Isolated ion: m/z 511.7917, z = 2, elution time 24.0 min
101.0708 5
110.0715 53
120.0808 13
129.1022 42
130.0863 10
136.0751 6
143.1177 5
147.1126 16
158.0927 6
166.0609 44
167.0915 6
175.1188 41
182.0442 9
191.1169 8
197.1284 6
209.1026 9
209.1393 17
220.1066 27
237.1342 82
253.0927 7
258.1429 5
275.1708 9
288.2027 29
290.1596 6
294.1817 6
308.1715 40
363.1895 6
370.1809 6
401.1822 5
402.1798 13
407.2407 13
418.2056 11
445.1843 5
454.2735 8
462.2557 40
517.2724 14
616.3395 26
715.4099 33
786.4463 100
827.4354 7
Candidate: VHAVVVGADR [99%]
Modified residues: none
Molecular formula: C44H75N15O13
Theoretical neutral mass: 1021.5669 Da
Bond coverage: 7 of 9
Measured neutral mass: 1021.569 Da
Peaks accounted for:
110.0715,immonium H
158.0927,y1-17
175.1188,y1
209.1026,internal-HA
209.1393,a2
237.1342,b2
290.1596,b3-18
308.1715,b3
401.1822,y4-17
407.2407,b4
418.2056,y4
462.2557,y9(2+)
517.2724,y5
616.3395,y6
715.4099,y7
786.4463,y8

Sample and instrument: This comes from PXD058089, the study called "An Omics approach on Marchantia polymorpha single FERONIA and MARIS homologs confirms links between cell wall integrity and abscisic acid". Source species: Marchantia polymorpha. Digestion: trypsin. How were the spectra acquired? On Q Exactive Plus, using HCD.